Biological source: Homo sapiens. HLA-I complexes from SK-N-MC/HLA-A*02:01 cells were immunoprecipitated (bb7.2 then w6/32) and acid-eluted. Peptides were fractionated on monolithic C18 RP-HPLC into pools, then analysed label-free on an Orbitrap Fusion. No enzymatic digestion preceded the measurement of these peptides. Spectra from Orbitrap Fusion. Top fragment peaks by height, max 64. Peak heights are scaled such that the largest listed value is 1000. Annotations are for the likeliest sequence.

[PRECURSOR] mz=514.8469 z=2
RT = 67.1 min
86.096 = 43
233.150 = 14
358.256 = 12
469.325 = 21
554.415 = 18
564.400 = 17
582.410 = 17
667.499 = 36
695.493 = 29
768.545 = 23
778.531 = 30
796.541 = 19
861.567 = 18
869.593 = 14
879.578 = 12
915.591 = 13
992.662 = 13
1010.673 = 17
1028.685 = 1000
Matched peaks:
immonium L/I	86.096
y2	233.150
b4	469.325
a5	554.415
b5-18	564.400
b5	582.410
a6	667.499
b6	695.493
a7	768.545
b7-18	778.531
b7	796.541
b8-18	879.578
precursor	1028.685
Sequence: RALKLLTTL
Estimated probability: 90%
Modifications: none
Bond coverage: 4 of 8
Protein: Prolyl 3-hydroxylase 1 (P3H1, Q32P28)
Species: Homo sapiens
Neutral mass: 1027.679 Da